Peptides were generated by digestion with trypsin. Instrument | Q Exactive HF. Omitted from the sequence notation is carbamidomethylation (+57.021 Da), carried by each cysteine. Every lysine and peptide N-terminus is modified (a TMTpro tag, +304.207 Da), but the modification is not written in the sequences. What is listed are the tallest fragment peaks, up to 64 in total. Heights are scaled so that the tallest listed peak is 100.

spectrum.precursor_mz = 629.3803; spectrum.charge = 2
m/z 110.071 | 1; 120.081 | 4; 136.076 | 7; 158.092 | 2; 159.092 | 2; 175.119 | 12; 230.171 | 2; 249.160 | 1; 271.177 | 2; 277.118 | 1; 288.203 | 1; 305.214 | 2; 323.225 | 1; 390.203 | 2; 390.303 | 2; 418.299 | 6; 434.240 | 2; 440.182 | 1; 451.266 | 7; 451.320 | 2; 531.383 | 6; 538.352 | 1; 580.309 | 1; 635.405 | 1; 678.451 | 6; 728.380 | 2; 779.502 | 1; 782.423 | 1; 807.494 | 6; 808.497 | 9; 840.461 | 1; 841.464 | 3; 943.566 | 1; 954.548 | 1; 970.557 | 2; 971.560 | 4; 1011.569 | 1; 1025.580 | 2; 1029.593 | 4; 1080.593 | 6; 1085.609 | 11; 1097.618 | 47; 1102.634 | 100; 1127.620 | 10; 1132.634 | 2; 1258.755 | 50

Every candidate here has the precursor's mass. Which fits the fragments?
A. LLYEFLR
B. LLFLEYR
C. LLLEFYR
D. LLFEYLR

Which one? D, LLFEYLR. b and y ions matched to peaks: 6 for A, 6 for B, 4 for C and 10 for D.

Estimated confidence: confident
Assignments: [(175.119, "y1"), (288.203, "y2"), (451.266, "y3"), (580.309, "y4"), (840.461, "y6"), (418.299, "b1"), (531.383, "b2"), (678.451, "b3"), (807.494, "b4"), (970.557, "b5"), (158.092, "y1-NH3"), (271.177, "y2-NH3"), (434.240, "y3-NH3"), (390.303, "a1"), (779.502, "a4"), (120.081, "F immonium"), (136.076, "Y immonium"), (305.214, "whole tag")]